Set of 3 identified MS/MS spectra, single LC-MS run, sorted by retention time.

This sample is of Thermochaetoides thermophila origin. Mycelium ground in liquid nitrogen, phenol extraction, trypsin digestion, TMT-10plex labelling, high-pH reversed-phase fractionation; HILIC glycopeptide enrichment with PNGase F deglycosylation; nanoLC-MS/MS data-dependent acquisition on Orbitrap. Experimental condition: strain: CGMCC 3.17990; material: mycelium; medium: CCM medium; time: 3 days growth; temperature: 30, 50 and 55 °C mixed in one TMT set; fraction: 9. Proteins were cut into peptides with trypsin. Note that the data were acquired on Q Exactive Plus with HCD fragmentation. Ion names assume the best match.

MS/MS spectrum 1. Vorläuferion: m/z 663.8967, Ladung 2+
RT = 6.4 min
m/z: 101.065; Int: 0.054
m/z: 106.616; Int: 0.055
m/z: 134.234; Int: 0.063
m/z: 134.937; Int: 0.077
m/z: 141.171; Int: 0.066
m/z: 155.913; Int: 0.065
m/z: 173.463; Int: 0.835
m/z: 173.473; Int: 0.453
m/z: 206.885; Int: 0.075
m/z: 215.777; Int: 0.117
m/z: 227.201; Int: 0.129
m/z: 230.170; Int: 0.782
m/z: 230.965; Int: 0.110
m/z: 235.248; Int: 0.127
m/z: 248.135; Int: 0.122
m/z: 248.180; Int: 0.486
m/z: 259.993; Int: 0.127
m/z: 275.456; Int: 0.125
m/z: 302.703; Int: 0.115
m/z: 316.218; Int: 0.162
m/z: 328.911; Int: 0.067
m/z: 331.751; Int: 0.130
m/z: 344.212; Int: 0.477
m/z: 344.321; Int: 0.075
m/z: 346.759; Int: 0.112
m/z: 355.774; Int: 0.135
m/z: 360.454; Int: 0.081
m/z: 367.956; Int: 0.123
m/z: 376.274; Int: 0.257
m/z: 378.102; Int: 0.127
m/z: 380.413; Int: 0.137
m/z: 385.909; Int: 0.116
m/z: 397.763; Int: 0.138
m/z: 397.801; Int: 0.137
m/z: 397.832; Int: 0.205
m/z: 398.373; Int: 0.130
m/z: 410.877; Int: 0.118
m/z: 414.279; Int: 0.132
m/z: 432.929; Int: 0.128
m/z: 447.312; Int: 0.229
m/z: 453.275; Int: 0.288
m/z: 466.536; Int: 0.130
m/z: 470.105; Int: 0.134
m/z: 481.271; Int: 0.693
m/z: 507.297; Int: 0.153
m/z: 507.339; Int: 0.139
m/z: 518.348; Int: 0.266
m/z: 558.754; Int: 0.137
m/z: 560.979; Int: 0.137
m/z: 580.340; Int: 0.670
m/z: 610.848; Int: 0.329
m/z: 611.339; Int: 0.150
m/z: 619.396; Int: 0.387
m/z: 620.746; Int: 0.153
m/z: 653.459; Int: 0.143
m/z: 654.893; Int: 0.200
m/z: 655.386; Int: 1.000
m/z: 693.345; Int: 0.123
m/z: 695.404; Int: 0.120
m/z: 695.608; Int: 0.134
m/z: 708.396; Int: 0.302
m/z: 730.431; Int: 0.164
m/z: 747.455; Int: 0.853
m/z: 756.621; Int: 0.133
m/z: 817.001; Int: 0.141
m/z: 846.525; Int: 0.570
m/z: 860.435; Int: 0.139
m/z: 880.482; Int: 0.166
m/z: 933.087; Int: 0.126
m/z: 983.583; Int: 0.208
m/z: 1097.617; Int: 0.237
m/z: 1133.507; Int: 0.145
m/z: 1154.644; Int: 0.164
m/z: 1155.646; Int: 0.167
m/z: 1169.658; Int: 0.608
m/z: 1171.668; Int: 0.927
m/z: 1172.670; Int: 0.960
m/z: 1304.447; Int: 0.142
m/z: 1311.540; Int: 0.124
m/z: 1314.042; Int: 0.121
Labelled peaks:
m/z 376.274: y1
m/z 447.312: y2
m/z 518.348: y3
m/z 619.396: y4
m/z 747.455: y5
m/z 846.525: y6
m/z 983.583: y7
m/z 344.212: b1
m/z 481.271: b2
m/z 580.340: b3
m/z 708.396: b4
m/z 880.482: b6
m/z 730.431: y5-NH3
m/z 316.218: a1
m/z 453.275: a2
m/z 654.893: p-H2O 2+
m/z 655.386: p-NH3 2+
m/z 230.170: whole tag
Peptide call: [+229.1629]-NHVQTAAK[+229.1629] (confidence 0.99)
Mods: a TMT 6/10/11-plex tag on the N-terminus and a TMT 6/10/11-plex tag on K8

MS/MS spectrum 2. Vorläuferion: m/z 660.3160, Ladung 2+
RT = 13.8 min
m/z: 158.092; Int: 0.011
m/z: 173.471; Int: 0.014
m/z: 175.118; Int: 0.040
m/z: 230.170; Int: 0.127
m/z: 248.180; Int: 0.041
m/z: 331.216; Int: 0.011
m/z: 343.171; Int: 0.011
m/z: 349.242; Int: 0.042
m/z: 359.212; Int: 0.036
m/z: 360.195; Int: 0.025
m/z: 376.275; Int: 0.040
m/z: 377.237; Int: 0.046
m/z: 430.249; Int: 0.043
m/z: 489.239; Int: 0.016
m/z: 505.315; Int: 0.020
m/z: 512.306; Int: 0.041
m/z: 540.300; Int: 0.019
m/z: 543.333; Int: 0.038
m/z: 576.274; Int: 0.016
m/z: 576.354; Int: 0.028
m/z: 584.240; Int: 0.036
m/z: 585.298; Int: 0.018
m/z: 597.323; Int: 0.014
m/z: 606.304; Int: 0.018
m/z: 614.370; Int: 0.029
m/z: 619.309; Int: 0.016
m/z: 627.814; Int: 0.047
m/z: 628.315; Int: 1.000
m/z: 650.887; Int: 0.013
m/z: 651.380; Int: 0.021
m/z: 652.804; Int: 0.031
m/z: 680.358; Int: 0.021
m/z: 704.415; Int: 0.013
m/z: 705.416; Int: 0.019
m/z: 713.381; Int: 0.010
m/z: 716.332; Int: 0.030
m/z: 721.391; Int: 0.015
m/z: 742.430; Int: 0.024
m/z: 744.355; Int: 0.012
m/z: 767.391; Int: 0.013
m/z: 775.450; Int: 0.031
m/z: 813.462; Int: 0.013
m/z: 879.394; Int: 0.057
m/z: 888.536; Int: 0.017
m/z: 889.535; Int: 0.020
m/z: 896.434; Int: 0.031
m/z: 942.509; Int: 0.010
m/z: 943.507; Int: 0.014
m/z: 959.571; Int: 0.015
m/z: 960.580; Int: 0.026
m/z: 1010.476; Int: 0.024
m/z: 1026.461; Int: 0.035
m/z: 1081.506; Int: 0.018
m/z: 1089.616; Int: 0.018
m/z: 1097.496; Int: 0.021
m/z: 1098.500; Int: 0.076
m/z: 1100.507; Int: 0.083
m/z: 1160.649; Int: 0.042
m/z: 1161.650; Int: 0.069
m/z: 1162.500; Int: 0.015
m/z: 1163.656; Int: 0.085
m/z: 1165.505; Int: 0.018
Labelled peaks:
m/z 175.118: y1
m/z 360.195: y3
m/z 489.239: y4
m/z 576.274: y5
m/z 377.237: b1
m/z 540.300: b2
m/z 597.323: b3
m/z 744.355: b4
m/z 158.092: y1-NH3
m/z 343.171: y3-NH3
m/z 716.332: y7-CH4SO
m/z 879.394: y8-CH4SO
m/z 680.358: b4-CH4SO
m/z 767.391: b5-CH4SO
m/z 896.434: b6-CH4SO
m/z 1010.476: b7-CH4SO
m/z 1081.506: b8-CH4SO
m/z 349.242: a1
m/z 512.306: a2
m/z 628.315: p-CH4SO 2+
m/z 230.170: whole tag
Peptide call: [+229.1629]-FYGM[+15.9949]SENAR (confidence 0.90)
Mods: a TMT 6/10/11-plex tag on the N-terminus and oxidation on M4
Probable second peptide in the scan: [+229.1629]-EALAQAEK[+229.1629]/2 at m/z 659.39, with y1 376.275, b2 430.249, y2 505.315, b3 543.333, y3 576.354, b4 614.370, y4 704.415, b5 742.430, y5 775.450, b6 813.462, y6 888.536, b7 942.509, y7 959.571

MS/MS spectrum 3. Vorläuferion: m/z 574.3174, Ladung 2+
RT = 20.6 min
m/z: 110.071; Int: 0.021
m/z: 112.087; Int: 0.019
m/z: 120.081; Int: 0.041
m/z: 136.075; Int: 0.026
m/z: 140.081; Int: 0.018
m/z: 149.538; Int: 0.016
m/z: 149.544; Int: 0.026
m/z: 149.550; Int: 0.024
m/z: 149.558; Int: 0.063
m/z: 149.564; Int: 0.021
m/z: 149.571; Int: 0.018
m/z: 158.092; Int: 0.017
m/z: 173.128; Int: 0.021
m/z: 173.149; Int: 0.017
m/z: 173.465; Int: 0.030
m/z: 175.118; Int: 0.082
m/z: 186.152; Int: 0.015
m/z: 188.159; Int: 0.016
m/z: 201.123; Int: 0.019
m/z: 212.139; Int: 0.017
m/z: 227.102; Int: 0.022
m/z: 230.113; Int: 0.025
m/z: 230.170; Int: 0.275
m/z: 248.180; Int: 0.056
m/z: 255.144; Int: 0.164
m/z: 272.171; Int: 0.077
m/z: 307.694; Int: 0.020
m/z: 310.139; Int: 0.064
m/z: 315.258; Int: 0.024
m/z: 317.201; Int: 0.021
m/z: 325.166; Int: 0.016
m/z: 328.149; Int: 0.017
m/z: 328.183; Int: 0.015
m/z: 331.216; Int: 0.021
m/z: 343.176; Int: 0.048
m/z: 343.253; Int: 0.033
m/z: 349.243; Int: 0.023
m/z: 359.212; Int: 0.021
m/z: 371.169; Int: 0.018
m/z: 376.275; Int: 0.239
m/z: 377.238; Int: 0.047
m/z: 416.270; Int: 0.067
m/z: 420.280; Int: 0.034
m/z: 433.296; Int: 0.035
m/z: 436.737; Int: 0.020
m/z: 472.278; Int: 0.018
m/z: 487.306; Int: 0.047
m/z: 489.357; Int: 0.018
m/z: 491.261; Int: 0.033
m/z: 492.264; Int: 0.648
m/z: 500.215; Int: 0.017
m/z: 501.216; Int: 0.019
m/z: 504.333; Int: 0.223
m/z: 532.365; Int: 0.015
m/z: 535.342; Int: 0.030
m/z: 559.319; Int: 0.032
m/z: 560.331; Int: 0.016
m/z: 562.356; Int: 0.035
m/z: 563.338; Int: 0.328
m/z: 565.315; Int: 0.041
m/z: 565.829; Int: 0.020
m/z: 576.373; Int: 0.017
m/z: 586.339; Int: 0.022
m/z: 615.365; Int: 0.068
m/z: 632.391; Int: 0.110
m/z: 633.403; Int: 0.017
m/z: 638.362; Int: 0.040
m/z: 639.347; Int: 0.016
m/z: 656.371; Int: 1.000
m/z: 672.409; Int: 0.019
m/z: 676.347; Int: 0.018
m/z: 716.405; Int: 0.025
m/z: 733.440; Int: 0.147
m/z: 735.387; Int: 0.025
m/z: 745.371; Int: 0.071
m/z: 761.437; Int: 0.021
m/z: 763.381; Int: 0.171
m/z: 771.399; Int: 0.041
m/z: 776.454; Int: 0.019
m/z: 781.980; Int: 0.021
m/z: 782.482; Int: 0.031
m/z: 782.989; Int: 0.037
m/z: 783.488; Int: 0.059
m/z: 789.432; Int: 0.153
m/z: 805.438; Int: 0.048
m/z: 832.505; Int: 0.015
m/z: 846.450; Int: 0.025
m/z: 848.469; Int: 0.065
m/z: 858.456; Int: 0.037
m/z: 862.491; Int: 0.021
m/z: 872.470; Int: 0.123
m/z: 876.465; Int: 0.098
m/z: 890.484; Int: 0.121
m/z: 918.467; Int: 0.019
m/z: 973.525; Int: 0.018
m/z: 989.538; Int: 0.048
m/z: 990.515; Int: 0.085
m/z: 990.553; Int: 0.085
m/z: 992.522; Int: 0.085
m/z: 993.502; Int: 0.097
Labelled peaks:
m/z 175.118: y1
m/z 272.171: y2
m/z 559.319: y5
m/z 656.371: y6
m/z 771.399: y7
m/z 377.238: b1
m/z 492.264: b2
m/z 676.347: b4
m/z 763.381: b5
m/z 876.465: b6
m/z 973.525: b7
m/z 158.092: y1-NH3
m/z 255.144: y2-NH3
m/z 638.362: y6-H2O
m/z 639.347: y6-NH3
m/z 745.371: b5-H2O
m/z 858.456: b6-H2O
m/z 349.243: a1
m/z 735.387: a5
m/z 848.469: a6
m/z 565.315: p-H2O 2+
m/z 173.128: int. SI-CO
m/z 201.123: int. SI
m/z 112.087: imm. R-NH3
m/z 120.081: imm. F
m/z 230.170: whole tag
Peptide call: [+229.1629]-FDPSSIPR (confidence 0.99)
Mods: a TMT 6/10/11-plex tag on the N-terminus
Probable second peptide in the scan: [+229.1629]-SVFPETVTQQK[+229.1629]/3 at m/z 574.66, with y1 376.275, b2 416.270, y2 504.333, b3 563.338, y3 632.391, y4 733.440, b5 789.432, y5 832.505, b6 890.484